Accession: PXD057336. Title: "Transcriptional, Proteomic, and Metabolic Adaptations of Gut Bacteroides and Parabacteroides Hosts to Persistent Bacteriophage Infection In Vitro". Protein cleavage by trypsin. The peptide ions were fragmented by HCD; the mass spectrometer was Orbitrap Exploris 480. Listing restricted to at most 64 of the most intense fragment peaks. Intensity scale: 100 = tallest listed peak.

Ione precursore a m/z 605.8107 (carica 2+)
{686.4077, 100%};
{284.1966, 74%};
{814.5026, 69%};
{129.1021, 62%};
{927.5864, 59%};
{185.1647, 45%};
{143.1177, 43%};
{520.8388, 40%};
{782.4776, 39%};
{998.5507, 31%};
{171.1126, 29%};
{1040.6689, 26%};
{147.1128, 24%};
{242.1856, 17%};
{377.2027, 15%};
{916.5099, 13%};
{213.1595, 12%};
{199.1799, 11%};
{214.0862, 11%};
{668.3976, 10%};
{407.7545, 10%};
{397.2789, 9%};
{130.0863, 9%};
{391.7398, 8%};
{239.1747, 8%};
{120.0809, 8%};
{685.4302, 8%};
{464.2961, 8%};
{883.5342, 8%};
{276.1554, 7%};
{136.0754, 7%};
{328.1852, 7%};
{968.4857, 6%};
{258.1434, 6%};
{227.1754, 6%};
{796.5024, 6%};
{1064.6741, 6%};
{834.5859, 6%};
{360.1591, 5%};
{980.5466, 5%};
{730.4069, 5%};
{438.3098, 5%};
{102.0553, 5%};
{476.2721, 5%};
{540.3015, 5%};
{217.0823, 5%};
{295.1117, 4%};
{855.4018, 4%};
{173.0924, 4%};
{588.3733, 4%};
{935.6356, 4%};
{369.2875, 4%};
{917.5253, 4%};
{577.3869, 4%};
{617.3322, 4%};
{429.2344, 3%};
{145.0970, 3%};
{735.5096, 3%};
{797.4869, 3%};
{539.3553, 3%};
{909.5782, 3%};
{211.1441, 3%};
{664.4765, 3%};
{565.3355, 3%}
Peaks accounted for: {"y1 +K": 147.1128, "y6": 617.3322, "y7 +L": 730.4069, "y9 +SV": 916.5099, "b2 +FM[Oxidation]": 295.1117, "y1-H2O": 129.1021, "y1-NH3": 130.0863, "F immonium": 120.0809}
Putative IDs:
#1 FM[Oxidation]SVLAQDGVK (0.90)
PTMs: oxidation on M2 | Chemical formula: C53H87N13O17S | Monoisotopic mass: 1209.6064 Da | Matched intensity: 13% | Cleavages seen: 4 of 10 | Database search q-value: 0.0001 | Protein match: Protein GrpE (grpE, A0A412XUZ5) | Residues: 146-156 | Stretches of unproven order: F1-M2, S3-V4, A6-V10
Likely also present: GIIIKPLVTEK (2+), giving b2 171.1126, y2 276.1554, b3 284.1966, y3 377.2027, b4 397.2789, y4 476.2721, y6 686.4077, b7 735.5096, y7 814.5026, b8 834.5859, y8 927.5864, y9 1040.6689, b10 1064.6741